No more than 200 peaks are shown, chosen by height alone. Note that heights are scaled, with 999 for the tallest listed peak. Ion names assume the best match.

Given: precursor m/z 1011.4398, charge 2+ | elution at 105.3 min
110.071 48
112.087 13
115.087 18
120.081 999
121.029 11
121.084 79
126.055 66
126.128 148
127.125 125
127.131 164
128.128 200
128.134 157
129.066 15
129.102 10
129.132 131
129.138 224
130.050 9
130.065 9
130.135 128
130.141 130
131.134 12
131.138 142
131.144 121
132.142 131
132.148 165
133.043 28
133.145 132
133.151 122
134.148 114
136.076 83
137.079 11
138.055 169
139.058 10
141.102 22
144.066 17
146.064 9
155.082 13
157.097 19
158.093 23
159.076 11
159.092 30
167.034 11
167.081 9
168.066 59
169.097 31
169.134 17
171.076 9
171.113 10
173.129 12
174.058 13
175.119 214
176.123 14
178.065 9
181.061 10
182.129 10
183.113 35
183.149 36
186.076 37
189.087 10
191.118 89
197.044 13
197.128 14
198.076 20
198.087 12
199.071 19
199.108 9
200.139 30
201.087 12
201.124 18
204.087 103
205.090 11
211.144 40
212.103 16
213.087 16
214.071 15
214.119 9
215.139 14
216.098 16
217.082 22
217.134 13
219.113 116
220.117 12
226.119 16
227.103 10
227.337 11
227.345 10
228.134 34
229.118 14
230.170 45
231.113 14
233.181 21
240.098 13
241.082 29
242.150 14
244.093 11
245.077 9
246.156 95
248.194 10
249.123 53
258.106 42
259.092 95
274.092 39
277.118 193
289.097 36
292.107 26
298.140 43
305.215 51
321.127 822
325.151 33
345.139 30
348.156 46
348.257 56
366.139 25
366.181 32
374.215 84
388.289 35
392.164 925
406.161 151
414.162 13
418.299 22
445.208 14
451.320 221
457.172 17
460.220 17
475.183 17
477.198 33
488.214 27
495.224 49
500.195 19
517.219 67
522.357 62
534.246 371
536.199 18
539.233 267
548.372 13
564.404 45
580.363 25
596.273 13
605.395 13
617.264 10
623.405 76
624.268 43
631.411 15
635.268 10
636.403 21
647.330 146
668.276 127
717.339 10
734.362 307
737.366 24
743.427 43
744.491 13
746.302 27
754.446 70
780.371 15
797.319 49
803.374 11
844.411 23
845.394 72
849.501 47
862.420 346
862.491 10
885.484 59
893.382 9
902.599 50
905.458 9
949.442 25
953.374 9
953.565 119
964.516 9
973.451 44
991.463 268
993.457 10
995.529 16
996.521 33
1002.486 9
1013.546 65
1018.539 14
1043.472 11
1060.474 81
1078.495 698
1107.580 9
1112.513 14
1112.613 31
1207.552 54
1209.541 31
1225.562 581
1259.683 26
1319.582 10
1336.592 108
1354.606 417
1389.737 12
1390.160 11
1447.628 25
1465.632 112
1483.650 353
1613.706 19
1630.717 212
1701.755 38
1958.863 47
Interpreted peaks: 112.09 -> Imm-R-NH3, 120.08 -> Imm-F, 121.08 -> Imm-F iso1, 126.13 -> tag reporter, 127.13 -> tag reporter, 127.13 -> tag reporter, 128.13 -> tag reporter, 128.13 -> tag reporter, 129.13 -> tag reporter, 129.14 -> tag reporter, 130.14 -> tag reporter, 130.14 -> tag reporter, 131.13 -> tag reporter, 131.14 -> tag reporter, 131.14 -> tag reporter, 132.14 -> tag reporter, 132.15 -> tag reporter, 133.04 -> Imm-C(cam), 133.15 -> tag reporter, 133.15 -> tag reporter, 134.15 -> tag reporter, 146.06 -> a1, 158.09 -> y1-NH3, 173.13 -> internal-SI-CO, 174.06 -> b1, 175.12 -> y1, 176.12 -> y1 iso1, 183.11 -> internal-SI-H2O, 189.09 -> internal-SE-CO, 191.12 -> internal-FA-CO, 198.09 -> internal-QS-H2O, 199.07 -> internal-SE-H2O, 201.12 -> internal-SI, 216.10 -> internal-QS, 217.08 -> internal-SE, 219.11 -> internal-FA, 220.12 -> internal-FA iso1, 241.08 -> internal-EE-H2O, 246.16 -> y2, 249.12 -> internal-FE-CO, 259.09 -> internal-EE, 277.12 -> internal-FE, 289.10 -> internal-C[Carbamidomethyl]Q, 321.13 -> b2, 345.14 -> internal-SEQ, 348.16 -> internal-AFE, 366.18 -> internal-FAF, 374.22 -> y3, 392.16 -> b3, 406.16 -> internal-FEE, 477.20 -> internal-AFEE, 495.22 -> internal-FAFE, 517.22 -> y4-NH3, 534.25 -> y4, 539.23 -> b4, 647.33 -> y5, 668.28 -> b5, 717.34 -> y6-NH3, 734.36 -> y6, 797.32 -> b6, 844.41 -> y7-H2O, 845.39 -> y7-NH3, 862.42 -> y7, 973.45 -> y8-H2O, 991.46 -> y8, 1078.50 -> y9, 1207.55 -> y10-H2O, 1225.56 -> y10, 1336.59 -> y11-H2O, 1354.61 -> y11, 1465.63 -> y12-H2O, 1483.65 -> y12, 1630.72 -> y13, 1701.76 -> y14
Best hit: [Acetyl]-MFAFEEFSEQSIC[Carbamidomethyl]QAR (high)
Mods: acetylation on the N-terminus and carbamidomethylation on C13; Explained intensity: 77%; Backbone bonds with an ion: 15 of 15; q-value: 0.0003; Residues the ladder does not order: none

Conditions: The sample was sourced from Rattus norvegicus. Conditions of this sample: material: hippocampus; time: young adult (8 weeks old at start); tmt mix: ethanol gavage and water gavage rats; fraction: 15. Cleaved with trypsin. Acquisition was done on Q Exactive HF.